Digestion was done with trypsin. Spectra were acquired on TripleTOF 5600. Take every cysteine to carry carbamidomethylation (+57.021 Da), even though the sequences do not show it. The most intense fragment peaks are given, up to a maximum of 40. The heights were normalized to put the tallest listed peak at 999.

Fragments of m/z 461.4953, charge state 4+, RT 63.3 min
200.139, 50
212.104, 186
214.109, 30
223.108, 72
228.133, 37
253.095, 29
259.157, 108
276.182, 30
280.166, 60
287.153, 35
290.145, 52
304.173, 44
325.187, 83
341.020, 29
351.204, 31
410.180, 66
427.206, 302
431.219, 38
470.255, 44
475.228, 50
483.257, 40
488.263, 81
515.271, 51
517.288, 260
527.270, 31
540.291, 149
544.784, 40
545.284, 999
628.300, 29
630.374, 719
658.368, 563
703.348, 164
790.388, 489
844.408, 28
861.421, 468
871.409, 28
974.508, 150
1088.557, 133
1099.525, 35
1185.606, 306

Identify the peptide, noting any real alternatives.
{"RFPSGIPNLASYIHDR": "almost certain, 99%"}

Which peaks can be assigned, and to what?
* 290.145 = y2
* 427.206 = y3
* 214.109 = y3^2
* 540.291 = y4
* 703.348 = y5
* 790.388 = y6
* 861.421 = y7
* 431.219 = y7^2
* 974.508 = y8
* 1088.557 = y9
* 544.784 = y9^2
* 1185.606 = y10
* 304.173 = b2
* 488.263 = b4
* 545.284 = b5
* 658.368 = b6
* 410.180 = y3-NH3
* 844.408 = y7-NH3
* 287.153 = b2-NH3
* 470.255 = b4-H2O
* 527.270 = b5-H2O
* 483.257 = b9-NH3^2
* 276.182 = a2
* 517.288 = a5
* 630.374 = a6
* 200.139 = int NL-CO
* 212.104 = int PN
* 228.133 = int NL
* 253.095 = int HD
* 325.187 = int IPN

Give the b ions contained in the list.
b2, b4, b5 and b6.

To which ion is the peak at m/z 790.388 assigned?
The ion at m/z 790.388 is y6, corresponding to the last 6 residues (SYIHDR), charge 1+.